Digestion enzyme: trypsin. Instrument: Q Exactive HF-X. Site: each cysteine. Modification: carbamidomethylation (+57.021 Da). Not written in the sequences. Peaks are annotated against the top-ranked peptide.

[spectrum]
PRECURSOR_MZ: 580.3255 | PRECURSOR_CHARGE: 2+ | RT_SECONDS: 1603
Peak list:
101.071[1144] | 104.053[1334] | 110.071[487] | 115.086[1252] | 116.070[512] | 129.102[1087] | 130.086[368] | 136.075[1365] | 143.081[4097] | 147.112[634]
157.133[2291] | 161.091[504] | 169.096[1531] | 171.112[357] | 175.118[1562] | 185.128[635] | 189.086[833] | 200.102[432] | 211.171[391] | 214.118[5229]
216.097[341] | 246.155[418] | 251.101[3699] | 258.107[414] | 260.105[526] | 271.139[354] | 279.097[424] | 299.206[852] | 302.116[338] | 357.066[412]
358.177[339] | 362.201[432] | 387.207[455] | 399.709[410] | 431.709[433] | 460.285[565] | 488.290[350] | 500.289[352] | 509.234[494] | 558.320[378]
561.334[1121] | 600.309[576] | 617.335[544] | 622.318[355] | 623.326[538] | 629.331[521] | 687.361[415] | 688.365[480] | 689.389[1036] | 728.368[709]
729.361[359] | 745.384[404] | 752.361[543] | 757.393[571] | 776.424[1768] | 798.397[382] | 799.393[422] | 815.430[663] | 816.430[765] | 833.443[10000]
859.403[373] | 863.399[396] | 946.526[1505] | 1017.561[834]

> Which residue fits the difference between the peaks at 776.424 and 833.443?
For a gap of 57.019, the match is glycine (G), with residue mass 57.021.

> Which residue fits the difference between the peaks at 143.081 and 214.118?
The difference is 71.037, which corresponds to alanine (A), residue mass 71.037.

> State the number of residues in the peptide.
The peptide is 12 residues long.

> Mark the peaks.
175.118 [y1 +R], 246.155 [y2 +A], 460.285 [y4 +TL], 561.334 [y5 +T], 689.389 [y6 +Q], 776.424 [y7 +S], 833.443 [y8 +G], 946.526 [y9 +I], 1017.561 [y10 +A], 143.081 [b2 +AA], 214.118 [b3 +A], 815.430 [y8-H2O], 115.086 [a2], 157.133 [internal AI-CO], 171.112 [internal IG], 185.128 [internal AI], 216.097 [internal SQ], 101.071 [imm Q]

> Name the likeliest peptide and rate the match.
AAAIGSQTTLAR
Reliability: 99%

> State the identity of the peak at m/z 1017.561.
The peak at m/z 1017.561 belongs to y10, i.e. the last 10 residues (AIGSQTTLAR), charge 1+.

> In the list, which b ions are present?
b2 and b3.